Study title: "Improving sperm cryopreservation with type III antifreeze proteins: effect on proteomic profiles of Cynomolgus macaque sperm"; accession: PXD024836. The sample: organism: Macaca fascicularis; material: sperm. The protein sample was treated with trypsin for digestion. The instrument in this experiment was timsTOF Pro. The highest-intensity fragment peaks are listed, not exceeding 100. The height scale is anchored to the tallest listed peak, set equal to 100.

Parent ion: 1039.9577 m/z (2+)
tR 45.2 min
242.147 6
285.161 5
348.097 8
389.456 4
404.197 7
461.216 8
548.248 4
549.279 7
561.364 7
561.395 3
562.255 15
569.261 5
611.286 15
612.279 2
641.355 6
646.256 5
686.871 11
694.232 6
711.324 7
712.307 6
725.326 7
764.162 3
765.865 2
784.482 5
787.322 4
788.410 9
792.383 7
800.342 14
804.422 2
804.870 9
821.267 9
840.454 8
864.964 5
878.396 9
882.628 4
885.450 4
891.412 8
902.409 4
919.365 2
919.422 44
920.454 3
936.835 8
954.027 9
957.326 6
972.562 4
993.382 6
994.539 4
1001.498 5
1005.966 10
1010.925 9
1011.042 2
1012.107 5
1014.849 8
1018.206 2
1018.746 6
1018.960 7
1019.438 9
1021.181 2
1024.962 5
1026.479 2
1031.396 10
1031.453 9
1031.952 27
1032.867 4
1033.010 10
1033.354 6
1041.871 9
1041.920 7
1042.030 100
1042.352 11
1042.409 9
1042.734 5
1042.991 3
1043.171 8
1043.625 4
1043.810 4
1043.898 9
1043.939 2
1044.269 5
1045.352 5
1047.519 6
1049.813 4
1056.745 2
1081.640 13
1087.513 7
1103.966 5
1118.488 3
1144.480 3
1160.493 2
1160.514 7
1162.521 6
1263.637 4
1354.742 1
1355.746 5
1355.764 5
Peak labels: y3 +PC[+57.0215]K = 404.197 | y4 +G = 461.216 | y5 +T = 562.255 | y6 +Y = 725.326 | y8 +PP = 919.422 | b5 = 611.286 | b8 +FC[+57.0215]L = 1031.453 | b9 +E = 1160.514 | y8-NH3 = 902.409 | b15-NH3(2+) = 878.396
Peptide call: [+43.0058]-AQRPDFC[+57.0215]LEPPYTGPC[+57.0215]K
Confidence in the match: 30%
Lower-ranked matches: none in contention
Precursor neutral mass: 2077.901 Da